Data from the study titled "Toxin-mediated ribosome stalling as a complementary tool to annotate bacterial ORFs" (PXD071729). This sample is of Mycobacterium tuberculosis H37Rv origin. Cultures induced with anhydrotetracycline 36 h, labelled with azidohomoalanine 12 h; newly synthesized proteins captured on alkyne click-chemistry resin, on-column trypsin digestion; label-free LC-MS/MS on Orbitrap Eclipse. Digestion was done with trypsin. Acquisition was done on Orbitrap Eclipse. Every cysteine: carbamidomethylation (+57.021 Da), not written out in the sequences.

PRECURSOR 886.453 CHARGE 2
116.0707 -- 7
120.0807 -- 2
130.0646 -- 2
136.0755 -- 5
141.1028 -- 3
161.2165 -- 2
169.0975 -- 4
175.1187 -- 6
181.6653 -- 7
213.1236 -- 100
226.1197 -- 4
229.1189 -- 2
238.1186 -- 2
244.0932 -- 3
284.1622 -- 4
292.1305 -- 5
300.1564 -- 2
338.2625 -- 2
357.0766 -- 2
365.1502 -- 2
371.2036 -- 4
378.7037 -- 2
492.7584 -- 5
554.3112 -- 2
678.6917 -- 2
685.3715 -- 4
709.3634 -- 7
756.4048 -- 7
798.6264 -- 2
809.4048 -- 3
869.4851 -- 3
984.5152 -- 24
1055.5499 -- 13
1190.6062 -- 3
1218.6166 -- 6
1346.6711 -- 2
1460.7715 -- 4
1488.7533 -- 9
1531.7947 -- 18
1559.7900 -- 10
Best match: VRDAATAALDAYQAAAPP
ID confidence: 99%
Lower-ranked matches: none close
Modifications: none; Formula: C77H122N22O26; Intensity explained: 82%; Bonds covered: 12 of 17; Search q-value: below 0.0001; Protein: Protein PafC (pafC, P9WIL9); Organism: Mycobacterium tuberculosis; Residues whose order the peaks leave open: V1-D3, A4-A7
Matched peaks:
116.0707 -- 7 y1
120.0807 -- 2 ?
130.0646 -- 2 ?
136.0755 -- 5 imm(Y)
141.1028 -- 3 AP-CO internal
161.2165 -- 2 ?
169.0975 -- 4 AP internal
175.1187 -- 6 ?
181.6653 -- 7 ?
213.1236 -- 100 y2
226.1197 -- 4 ?
229.1189 -- 2 LD internal
238.1186 -- 2 ?
244.0932 -- 3 ?
284.1622 -- 4 y3
292.1305 -- 5 YQ internal
300.1564 -- 2 ALD internal
338.2625 -- 2 ?
357.0766 -- 2 ?
365.1502 -- 2 ?
371.2036 -- 4 b3
378.7037 -- 2 ?
492.7584 -- 5 b10 2+
554.3112 -- 2 ?
678.6917 -- 2 ?
685.3715 -- 4 b7
709.3634 -- 7 b14 2+
756.4048 -- 7 b8
798.6264 -- 2 ?
809.4048 -- 3 ?
869.4851 -- 3 b9
984.5152 -- 24 b10
1055.5499 -- 13 b11
1190.6062 -- 3 ?
1218.6166 -- 6 b12
1346.6711 -- 2 b13
1460.7715 -- 4 ?
1488.7533 -- 9 b15
1531.7947 -- 18 a16
1559.7900 -- 10 b16